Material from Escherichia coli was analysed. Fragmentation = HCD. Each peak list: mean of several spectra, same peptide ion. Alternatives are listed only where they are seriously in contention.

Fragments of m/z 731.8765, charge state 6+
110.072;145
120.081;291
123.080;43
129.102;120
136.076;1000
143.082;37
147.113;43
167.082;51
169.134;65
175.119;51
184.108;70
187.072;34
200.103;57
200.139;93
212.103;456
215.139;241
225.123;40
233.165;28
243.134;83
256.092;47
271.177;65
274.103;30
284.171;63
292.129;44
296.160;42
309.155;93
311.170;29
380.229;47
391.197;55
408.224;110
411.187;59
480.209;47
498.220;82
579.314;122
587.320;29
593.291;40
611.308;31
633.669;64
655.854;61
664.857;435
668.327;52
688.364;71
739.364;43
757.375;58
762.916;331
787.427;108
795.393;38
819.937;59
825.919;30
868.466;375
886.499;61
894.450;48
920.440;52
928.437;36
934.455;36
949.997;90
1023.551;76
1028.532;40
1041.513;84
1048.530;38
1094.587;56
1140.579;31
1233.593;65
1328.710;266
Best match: EIADSIGAYLFVDM(+15.99)AHVAGLVAAGVYPN(+0.98)PVPHAHVVTTTTHK [good]
Modified residues: oxidation on M14 and deamidation on N28
Monoisotopic mass: 4385.2154 Da
Matched intensity: 65%
Backbone bonds with an ion: 14 of 41
Taxon: Escherichia coli
Stretches of unproven order: E1-I2, A3-A8, L10-A23, G24-N28, P29-V30, P31-H32
Marked peaks: 110.072 -> Imm-H, 120.081 -> Imm-F, 129.102 -> y1-18, 136.076 -> Imm-Y, 143.082 -> int AA, 147.113 -> y1, 184.108 -> y3-18^2, 187.072 -> int AD, 200.103 -> int AAG, 215.139 -> a2, 225.123 -> b2-18, 243.134 -> b2, 256.092 -> int ADS-18, 274.103 -> int ADS, 284.171 -> y2, 292.129 -> int GAY, 391.197 -> int AGVY, 411.187 -> b4-18, 498.220 -> b5-18, 587.320 -> y5, 611.308 -> b6-18, 655.854 -> y12-18^2, 664.857 -> y12^2, 668.327 -> b7-18, 688.364 -> y6, 739.364 -> b8-18, 757.375 -> b8, 762.916 -> y14^2, 787.427 -> y7, 886.499 -> y8, 920.440 -> b9, 1023.551 -> y9, 1028.532 -> y19^2, 1094.587 -> y10, 1140.579 -> y22-17^2, 1328.710 -> y12